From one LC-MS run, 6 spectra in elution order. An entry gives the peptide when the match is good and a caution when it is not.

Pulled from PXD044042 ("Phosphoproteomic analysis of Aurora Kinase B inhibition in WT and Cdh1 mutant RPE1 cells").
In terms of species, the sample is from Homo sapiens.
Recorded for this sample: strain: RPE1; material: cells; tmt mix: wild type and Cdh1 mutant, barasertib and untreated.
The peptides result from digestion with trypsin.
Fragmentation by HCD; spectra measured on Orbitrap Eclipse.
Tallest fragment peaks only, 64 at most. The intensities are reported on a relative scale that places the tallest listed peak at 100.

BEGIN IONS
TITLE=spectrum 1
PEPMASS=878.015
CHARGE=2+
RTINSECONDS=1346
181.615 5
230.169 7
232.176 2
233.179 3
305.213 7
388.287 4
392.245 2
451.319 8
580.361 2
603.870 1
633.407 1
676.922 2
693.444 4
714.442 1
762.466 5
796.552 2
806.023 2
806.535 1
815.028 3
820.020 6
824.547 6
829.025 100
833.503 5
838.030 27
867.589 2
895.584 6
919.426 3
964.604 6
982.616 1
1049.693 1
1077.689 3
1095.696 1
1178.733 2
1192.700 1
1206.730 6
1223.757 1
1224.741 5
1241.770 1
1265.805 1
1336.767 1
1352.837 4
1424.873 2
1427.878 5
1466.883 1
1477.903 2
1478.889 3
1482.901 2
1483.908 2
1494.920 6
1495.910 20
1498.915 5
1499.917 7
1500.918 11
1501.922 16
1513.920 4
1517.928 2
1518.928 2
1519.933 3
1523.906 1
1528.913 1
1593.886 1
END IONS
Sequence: [+304.2071]-SK[+304.2071]AS[+79.9663]LEK[+304.2071] [99%]
Modifications: a TMTpro tag on the N-terminus, a TMTpro tag on K2, phosphorylation on S4 and a TMTpro tag on K7; Theoretical neutral mass: 1754.0161 Da; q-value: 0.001; Taxon: Homo sapiens
Ion assignments: 305.213 -> cleaved tag, 392.245 -> b1, 451.319 -> y1, 580.361 -> y2, 603.870 -> b6-H3PO4^2, 633.407 -> y6-H3PO4^2, 693.444 -> y3, 762.466 -> y4-H3PO4, 796.552 -> a2, 806.535 -> b2-H2O, 824.547 -> b2, 829.025 -> precursor-H3PO4^2, 833.503 -> y5-H3PO4, 867.589 -> a3, 895.584 -> b3, 964.604 -> b4-H3PO4, 1077.689 -> b5-H3PO4, 1206.730 -> b6-H3PO4, 1265.805 -> y6-H3PO4

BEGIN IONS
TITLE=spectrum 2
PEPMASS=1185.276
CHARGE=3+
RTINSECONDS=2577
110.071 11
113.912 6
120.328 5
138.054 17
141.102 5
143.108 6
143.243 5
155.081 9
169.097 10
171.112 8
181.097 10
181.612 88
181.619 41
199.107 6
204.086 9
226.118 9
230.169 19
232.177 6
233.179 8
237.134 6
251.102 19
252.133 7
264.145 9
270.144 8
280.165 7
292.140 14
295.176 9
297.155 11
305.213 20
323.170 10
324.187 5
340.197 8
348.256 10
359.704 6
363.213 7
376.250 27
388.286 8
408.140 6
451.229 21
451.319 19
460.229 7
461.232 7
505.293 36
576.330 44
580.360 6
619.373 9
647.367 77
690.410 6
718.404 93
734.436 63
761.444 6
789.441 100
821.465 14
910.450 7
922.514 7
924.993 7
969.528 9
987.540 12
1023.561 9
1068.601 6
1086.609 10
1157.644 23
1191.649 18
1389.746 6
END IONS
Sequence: [+304.2071]-AEAAAAPTVAPGPAQPGHVS[+79.9663]PTPATTSPGEK[+304.2071] [95%]
Modifications: a TMTpro tag on the N-terminus, phosphorylation on S20 and a TMTpro tag on K31; Theoretical neutral mass: 3552.8111 Da; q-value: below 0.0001; Taxon: Homo sapiens
Ion assignments: 110.071 -> immonium H, 141.102 -> internal AP-CO, 155.081 -> internal PG, 169.097 -> internal AP, 171.112 -> internal VA, 181.097 -> internal PT-H2O, 199.107 -> internal PT, 226.118 -> internal QP, 237.134 -> internal HV, 252.133 -> internal PGP, 270.144 -> internal APT, 292.140 -> internal PGH, 297.155 -> internal PAQ, 305.213 -> cleaved tag, 323.170 -> internal APGP, 348.256 -> a1, 376.250 -> b1, 451.229 -> internal PGPAQ, 451.319 -> y1, 505.293 -> b2, 576.330 -> b3, 580.360 -> y2, 619.373 -> y3-H2O, 647.367 -> b4, 690.410 -> a5, 718.404 -> b5, 734.436 -> y4, 761.444 -> a6, 789.441 -> b6, 821.465 -> y5, 922.514 -> y6, 924.993 -> y16-H3PO4^2, 969.528 -> b8-H2O, 987.540 -> b8, 1023.561 -> y7, 1068.601 -> b9-H2O, 1086.609 -> b9, 1157.644 -> b10, 1191.649 -> y9, 1389.746 -> y11

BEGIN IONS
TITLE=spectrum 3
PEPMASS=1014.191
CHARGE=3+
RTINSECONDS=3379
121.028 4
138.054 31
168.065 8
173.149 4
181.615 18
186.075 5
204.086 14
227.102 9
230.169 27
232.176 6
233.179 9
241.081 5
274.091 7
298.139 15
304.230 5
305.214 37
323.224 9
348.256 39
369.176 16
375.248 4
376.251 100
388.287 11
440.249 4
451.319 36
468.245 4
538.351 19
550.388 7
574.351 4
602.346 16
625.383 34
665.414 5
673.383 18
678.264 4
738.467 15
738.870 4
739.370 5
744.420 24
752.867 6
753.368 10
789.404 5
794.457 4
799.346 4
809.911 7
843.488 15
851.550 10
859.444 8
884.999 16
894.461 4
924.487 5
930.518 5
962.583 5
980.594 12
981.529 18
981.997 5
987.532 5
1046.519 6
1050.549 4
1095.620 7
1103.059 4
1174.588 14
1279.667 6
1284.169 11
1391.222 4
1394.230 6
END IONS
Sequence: [+304.2071]-APEAAVSEDGK[+304.2071]S[+79.9663]DDELLSSK[+304.2071] [99%]
Modifications: a TMTpro tag on the N-terminus, a TMTpro tag on K11, phosphorylation on S12 and a TMTpro tag on K20; Theoretical neutral mass: 3039.5471 Da; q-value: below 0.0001; Taxon: Homo sapiens
Ion assignments: 227.102 -> internal PE, 298.139 -> internal PEA, 305.214 -> cleaved tag, 348.256 -> a1, 369.176 -> internal PEAA, 376.251 -> b1, 451.319 -> y1, 468.245 -> internal PEAAV, 538.351 -> y2, 574.351 -> a3, 602.346 -> b3, 625.383 -> y3, 673.383 -> b4, 738.467 -> y4, 744.420 -> b5, 843.488 -> b6, 851.550 -> y5, 884.999 -> y11-H3PO4^2, 924.487 -> b13-H3PO4^2, 930.518 -> b7, 962.583 -> y6-H2O, 980.594 -> y6, 981.529 -> precursor-H3PO4^3, 981.997 -> b14-H3PO4^2, 1046.519 -> b15-H3PO4^2, 1050.549 -> y14-H3PO4^2, 1095.620 -> y7, 1103.059 -> b16-H3PO4^2, 1174.588 -> b9, 1279.667 -> y9-H3PO4, 1284.169 -> y19-H3PO4^2

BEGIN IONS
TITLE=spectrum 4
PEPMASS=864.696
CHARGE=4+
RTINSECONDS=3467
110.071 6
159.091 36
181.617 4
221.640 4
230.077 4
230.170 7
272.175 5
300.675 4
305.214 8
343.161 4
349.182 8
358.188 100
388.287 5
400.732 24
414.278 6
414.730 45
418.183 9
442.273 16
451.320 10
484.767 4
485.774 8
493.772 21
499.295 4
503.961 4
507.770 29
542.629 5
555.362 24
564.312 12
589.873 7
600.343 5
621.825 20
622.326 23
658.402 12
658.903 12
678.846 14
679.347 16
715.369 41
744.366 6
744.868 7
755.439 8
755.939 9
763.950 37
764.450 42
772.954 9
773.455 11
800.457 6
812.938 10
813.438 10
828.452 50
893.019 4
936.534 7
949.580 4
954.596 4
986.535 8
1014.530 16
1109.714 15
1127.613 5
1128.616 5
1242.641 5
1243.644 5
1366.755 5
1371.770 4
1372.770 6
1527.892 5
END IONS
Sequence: [+304.2071]-HGTDLWIDNMSSAVPNHS[+79.9663]PEK[+304.2071]K[+304.2071] [99%]
Modifications: a TMTpro tag on the N-terminus, phosphorylation on S18, a TMTpro tag on K21 and a TMTpro tag on K22; Theoretical neutral mass: 3454.7526 Da; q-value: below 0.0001; Taxon: Homo sapiens
Ion assignments: 110.071 -> immonium H, 159.091 -> immonium W, 221.640 -> b1^2, 230.077 -> internal DN, 300.675 -> b3^2, 305.214 -> cleaved tag, 343.161 -> internal IDN, 349.182 -> b4-H2O^2, 358.188 -> b4^2, 414.278 -> a1, 414.730 -> b5^2, 442.273 -> b1, 451.320 -> y1, 499.295 -> b2, 507.770 -> b6^2, 555.362 -> y4^2, 564.312 -> b7^2, 589.873 -> y5-H3PO4^2, 600.343 -> b3, 621.825 -> b8^2, 622.326 -> b8^2 13C, 658.402 -> y6-H3PO4^2, 658.903 -> y6-H3PO4^2 13C, 678.846 -> b9^2, 679.347 -> b9^2 13C, 715.369 -> b4, 744.366 -> b10^2, 744.868 -> b10^2 13C, 763.950 -> y8-H3PO4^2, 764.450 -> y8-H3PO4^2 13C, 800.457 -> a5, 812.938 -> y8^2, 813.438 -> y8^2 13C, 828.452 -> b5, 986.535 -> a6, 1014.530 -> b6, 1109.714 -> y4, 1127.613 -> b7, 1128.616 -> b7 13C, 1242.641 -> b8, 1243.644 -> b8 13C

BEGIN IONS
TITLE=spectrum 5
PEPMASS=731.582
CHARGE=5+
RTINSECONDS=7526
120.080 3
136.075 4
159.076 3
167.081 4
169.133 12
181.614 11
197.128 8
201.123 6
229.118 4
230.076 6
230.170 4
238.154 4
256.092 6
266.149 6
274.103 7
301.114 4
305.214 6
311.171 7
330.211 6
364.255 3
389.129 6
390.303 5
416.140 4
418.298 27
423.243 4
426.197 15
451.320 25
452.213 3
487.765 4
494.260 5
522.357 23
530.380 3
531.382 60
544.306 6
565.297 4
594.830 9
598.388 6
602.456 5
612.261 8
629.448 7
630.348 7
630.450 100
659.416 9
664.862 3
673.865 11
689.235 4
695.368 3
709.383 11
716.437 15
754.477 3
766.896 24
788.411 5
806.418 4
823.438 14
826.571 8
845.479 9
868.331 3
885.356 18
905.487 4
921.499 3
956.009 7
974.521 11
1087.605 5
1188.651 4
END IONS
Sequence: [+304.2071]-LLVPVNDADSADIST[+79.9663]LLDASATLEEGHAK[+304.2071] [55%]; else [+304.2071]-LLVPVNDADSADIS[+79.9663]TLLDASATLEEGHAK[+304.2071] [20%]; else [+304.2071]-LLVPVNDADS[+79.9663]ADISTLLDASATLEEGHAK[+304.2071] [20%]
The peaks do not settle the modification site.
Taxon: Homo sapiens
Ion assignments for the leading candidate: 159.076 -> internal SA, 169.133 -> internal VP-CO, 197.128 -> internal VP, 201.123 -> internal IS, 229.118 -> internal DI, 230.076 -> internal ND, 256.092 -> internal ADS-H2O, 274.103 -> internal ADS, 301.114 -> internal NDA, 305.214 -> cleaved tag, 311.171 -> internal PVN, 330.211 -> y3^2, 389.129 -> internal DADS, 390.303 -> a1, 416.140 -> internal NDAD, 418.298 -> b1, 423.243 -> y5^2, 426.197 -> internal PVND, 451.320 -> y1, 487.765 -> y6^2, 522.357 -> y2, 531.382 -> b2, 544.306 -> y7^2, 594.830 -> y8^2, 602.456 -> a3, 612.261 -> internal PVNDAD, 630.348 -> y9^2, 630.450 -> b3, 659.416 -> y3, 664.862 -> y10-H2O^2, 673.865 -> y10^2, 709.383 -> y11^2, 716.437 -> y4, 766.896 -> y12^2, 823.438 -> y13^2, 826.571 -> b5, 845.479 -> y5, 921.499 -> y15-H3PO4^2, 974.521 -> y6, 1087.605 -> y7, 1188.651 -> y8

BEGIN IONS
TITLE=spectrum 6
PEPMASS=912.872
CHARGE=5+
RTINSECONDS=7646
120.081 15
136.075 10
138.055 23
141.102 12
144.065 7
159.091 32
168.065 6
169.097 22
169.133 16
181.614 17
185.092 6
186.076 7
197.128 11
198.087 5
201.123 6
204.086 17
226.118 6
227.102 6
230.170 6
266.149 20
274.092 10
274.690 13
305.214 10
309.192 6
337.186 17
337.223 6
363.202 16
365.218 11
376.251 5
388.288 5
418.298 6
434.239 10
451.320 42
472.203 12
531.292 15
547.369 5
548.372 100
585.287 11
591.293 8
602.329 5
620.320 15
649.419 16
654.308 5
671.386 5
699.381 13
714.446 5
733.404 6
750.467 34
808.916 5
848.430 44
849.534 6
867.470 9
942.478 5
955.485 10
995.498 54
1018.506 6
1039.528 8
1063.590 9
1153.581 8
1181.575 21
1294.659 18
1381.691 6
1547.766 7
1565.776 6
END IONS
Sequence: [+304.2071]-AEDLDFWLSTT[+79.9663]PPPAPAPAPAPVPSTGELSVNTVTTPK[+304.2071] [35%]; else [+304.2071]-AEDLDFWLSTTPPPAPAPAPAPVPSTGELS[+79.9663]VNTVTTPK[+304.2071] [15%]; else [+304.2071]-AEDLDFWLSTTPPPAPAPAPAPVPSTGELSVNT[+79.9663]VTTPK[+304.2071] [15%]; else [+304.2071]-AEDLDFWLSTTPPPAPAPAPAPVPS[+79.9663]TGELSVNTVTTPK[+304.2071] [10%]
The peaks do not settle the modification site.
Ion assignments for the leading candidate: 120.081 -> immonium F, 141.102 -> internal PA-CO, 159.091 -> immonium W, 169.097 -> internal PA, 169.133 -> internal PV-CO, 185.092 -> internal PS, 197.128 -> internal PV, 201.123 -> internal LS, 266.149 -> internal PPA, 274.690 -> y2^2, 305.214 -> cleaved tag, 337.186 -> internal PAPA, 363.202 -> internal PPPA, 365.218 -> internal PAPV, 376.251 -> b1, 434.239 -> internal PPAPA, 451.320 -> y1, 472.203 -> internal PSTGE, 531.292 -> internal PPPAPA, 548.372 -> y2, 585.287 -> internal PSTGEL, 620.320 -> b3, 649.419 -> y3, 733.404 -> b4, 750.467 -> y4, 848.430 -> b5, 849.534 -> y5, 995.498 -> b6, 1153.581 -> a7, 1181.575 -> b7, 1294.659 -> b8, 1381.691 -> b9, 1565.776 -> b11-H3PO4